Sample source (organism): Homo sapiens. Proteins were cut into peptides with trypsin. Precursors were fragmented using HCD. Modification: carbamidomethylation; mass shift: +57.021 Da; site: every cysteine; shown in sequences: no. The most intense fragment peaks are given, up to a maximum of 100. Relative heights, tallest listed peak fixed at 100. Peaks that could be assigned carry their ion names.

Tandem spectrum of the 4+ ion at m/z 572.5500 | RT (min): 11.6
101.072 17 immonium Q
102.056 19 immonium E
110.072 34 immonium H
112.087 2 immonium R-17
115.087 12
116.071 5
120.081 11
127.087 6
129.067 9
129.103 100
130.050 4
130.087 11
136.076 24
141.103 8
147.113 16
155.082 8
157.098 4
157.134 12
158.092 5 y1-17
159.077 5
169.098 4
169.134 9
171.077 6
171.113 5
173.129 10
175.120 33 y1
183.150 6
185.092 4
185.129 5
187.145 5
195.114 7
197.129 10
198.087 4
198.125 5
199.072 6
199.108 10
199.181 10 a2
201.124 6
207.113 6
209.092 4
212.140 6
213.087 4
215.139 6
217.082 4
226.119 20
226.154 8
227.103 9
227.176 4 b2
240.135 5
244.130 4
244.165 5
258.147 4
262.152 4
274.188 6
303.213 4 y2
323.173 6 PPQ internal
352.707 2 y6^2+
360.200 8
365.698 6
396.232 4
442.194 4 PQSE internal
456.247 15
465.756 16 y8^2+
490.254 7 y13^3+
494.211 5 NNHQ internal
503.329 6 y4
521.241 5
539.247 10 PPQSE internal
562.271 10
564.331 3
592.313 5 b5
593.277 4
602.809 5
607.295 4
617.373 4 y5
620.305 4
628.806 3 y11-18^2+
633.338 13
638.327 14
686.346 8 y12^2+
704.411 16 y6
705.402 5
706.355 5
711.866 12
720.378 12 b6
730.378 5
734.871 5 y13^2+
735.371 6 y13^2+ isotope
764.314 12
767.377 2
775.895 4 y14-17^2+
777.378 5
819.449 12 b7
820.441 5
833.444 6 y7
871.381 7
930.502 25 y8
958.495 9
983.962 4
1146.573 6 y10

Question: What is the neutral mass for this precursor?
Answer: The m/z less the proton mass (1.00728), all multiplied by 4, is 2286.171 Da.

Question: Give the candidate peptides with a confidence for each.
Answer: LLNNHQVPPQSEPESNSLKR, probability 0.99

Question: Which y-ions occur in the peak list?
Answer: y1, y2, y4, y5, y6, y7, y8, y10, y12 and y13.

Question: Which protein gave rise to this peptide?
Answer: MORC family CW-type zinc finger protein 3 (MORC3, Q14149), residues 524 to 543.

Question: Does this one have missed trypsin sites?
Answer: 1 (after K19).

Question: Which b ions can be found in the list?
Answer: b2, b5, b6 and b7.